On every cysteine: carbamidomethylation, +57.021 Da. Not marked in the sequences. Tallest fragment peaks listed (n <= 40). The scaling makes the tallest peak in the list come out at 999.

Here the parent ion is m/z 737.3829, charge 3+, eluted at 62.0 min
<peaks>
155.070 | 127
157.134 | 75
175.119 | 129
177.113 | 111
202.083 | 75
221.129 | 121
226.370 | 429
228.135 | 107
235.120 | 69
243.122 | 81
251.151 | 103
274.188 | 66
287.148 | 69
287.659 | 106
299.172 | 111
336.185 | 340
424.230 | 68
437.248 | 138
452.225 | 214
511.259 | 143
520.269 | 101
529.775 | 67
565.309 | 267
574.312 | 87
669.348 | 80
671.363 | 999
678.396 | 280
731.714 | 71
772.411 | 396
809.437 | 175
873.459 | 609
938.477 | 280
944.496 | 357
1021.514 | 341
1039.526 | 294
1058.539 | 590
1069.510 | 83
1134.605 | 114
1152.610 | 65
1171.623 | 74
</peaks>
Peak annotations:
175.119	y1 +R
274.188	y2 +V
437.248	y3 +Y
574.312	y4 +H
287.659	y4^2
671.363	y5 +P
336.185	y5^2
772.411	y6 +T
873.459	y7 +T
944.496	y8 +A
1058.539	y9 +N
529.775	y9^2
1171.623	y10 +L
202.083	b2 +NS
452.225	b4 +LH
565.309	b5 +L
678.396	b6 +L
809.437	b7 +M
938.477	b8 +E
1039.526	b9 +T
520.269	b9^2
1152.610	b10 +L
669.348	b12^2 +NA
1021.514	b9-H2O
511.259	b9-H2O^2
1134.605	b10-H2O
424.230	a4
731.714	p-NH3^3
228.135	internal-LN
235.120	internal-PH
251.151	internal-LH
299.172	internal-LNA
Rank 1: NSLHLLMETLNATTPHYVR, 0.99
Formula: C97H156N28O29S
Calculated mass: 2209.1314 Da
Bond coverage: 16 of 18
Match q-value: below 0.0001
Protein: Unconventional myosin-Va (MYO5A, Q9Y4I1)
Location: 641-659
Taxon: Homo sapiens
Order not fixed by the main ion series: N1-S2, L3-H4

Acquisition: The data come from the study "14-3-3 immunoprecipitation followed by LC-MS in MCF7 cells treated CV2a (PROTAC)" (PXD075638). Source organism: Homo sapiens. Conditions of this sample: strain: MCF7; material: cells; extract: pan-14-3-3 immunoprecipitation. The sample was digested using trypsin. Mass spectrometer Orbitrap Exploris 480, fragmentation HCD.